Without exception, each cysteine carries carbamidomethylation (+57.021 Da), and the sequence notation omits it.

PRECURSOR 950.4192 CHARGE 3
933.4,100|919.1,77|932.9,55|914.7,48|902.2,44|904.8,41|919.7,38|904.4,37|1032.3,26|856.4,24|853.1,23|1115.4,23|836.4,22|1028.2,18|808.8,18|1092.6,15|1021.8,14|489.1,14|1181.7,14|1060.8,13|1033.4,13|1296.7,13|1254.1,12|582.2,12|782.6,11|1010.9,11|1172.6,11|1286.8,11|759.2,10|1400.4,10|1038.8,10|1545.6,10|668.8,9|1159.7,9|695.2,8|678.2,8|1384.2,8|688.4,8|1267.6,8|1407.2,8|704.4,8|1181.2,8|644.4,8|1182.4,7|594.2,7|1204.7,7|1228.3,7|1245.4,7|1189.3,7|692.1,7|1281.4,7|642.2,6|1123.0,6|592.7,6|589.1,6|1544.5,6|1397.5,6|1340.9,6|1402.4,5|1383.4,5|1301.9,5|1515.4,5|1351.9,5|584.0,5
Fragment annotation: 489.1 is y4, 1032.3 is y9, 1021.8 is y18^2, 1245.4 is y22^2, 1301.9 is y23^2, 695.2 is b6, 1400.4 is b12, 1544.5 is b14, 1181.2 is b21^2, 904.4 is b8-H2O, 1033.4 is y9 iso1
Interpretation: MDLTSFLNDDTFGSSWAEEDVDLNK - 90%
Formula: C123H181N29O47S | Error: -1.0 ppm | Matched intensity: 15% | From protein: Eukaryotic translation initiation factor 4B (TIF3, P34167) | Species: Saccharomyces cerevisiae | Order not shown by the fragments: M1-D2, T4-F6, N8-F12, G13-S14, S15-W16, A17-V21, D22-K25

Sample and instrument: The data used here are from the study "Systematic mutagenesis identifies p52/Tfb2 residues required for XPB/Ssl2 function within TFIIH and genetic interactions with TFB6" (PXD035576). Sample organism: Saccharomyces cerevisiae. Cleaved with trypsin. The instrument in this experiment was Orbitrap Eclipse. Expect fragment mass errors of up to 0.5 m/z.